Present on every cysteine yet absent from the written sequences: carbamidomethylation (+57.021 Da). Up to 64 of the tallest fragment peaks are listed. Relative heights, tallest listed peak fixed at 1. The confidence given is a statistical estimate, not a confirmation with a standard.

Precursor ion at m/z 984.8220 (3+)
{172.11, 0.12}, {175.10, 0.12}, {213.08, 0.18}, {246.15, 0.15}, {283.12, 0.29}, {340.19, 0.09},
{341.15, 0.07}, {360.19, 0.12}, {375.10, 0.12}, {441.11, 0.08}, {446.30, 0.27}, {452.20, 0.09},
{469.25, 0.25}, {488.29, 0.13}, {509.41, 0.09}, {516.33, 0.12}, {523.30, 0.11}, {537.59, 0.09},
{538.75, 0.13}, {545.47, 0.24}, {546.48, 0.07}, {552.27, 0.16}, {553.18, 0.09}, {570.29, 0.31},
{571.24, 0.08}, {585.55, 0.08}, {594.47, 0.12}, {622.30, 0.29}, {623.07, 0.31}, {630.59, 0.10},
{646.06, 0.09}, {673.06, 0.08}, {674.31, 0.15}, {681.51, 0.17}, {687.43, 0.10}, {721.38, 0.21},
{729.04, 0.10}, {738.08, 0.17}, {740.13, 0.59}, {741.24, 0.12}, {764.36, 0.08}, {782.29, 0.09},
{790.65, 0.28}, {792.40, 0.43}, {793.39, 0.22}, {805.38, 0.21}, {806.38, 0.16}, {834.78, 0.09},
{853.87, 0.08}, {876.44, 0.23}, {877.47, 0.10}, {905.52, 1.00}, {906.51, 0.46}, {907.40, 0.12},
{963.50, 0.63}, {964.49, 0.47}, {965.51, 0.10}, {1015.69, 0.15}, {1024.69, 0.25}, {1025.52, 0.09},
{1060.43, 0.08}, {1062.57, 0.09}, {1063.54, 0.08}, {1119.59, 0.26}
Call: IGSGAHVVALPGQGETPDFGVSAMEVAEAR (99%)
Formula: C127H202N36O43S
Calculated monoisotopic mass: 2951.4447 Da
Cleavages seen: 19 of 29
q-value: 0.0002
Observed mass: 2951.444 Da
Order not fixed by the main ion series: I1-H6, P11-Q13, P17-F19, E25-V26
Assigned peaks: 175.10 -> y1 +R, 246.15 -> y2 +A, 375.10 -> y3 +E, 446.30 -> y4 +A, 674.31 -> y6 +EV, 805.38 -> y7 +M, 876.44 -> y8 +A, 963.50 -> y9 +S, 1062.57 -> y10 +V, 1119.59 -> y11 +G, 740.13 -> y14++ +PDF, 790.65 -> y15++ +T, 1024.69 -> y20++, 523.30 -> b6, 622.30 -> b7 +V, 721.38 -> b8 +V, 792.40 -> b9 +A, 905.52 -> b10 +L, 594.47 -> b13++ +PGQ, 623.07 -> b14++ +G, 687.43 -> b15++ +E, 738.08 -> b16++ +T, 585.55 -> b13-H2O++, 729.04 -> b16-H2O++, 793.39 -> b9 iso1, 877.47 -> y8 iso1, 906.51 -> b10 iso1, 964.49 -> y9 iso1

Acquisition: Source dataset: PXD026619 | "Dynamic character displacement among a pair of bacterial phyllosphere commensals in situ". Species in the dataset: Rhizobium sp. Leaf68 and Sphingomonas sp. Leaf257. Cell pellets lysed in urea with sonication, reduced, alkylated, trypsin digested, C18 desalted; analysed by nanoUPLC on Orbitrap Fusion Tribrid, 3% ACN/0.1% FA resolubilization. Protease for the digest: trypsin. The peptide ions were fragmented by HCD; the mass spectrometer was Orbitrap Fusion. Fragment m/z values are accurate only to about 0.5.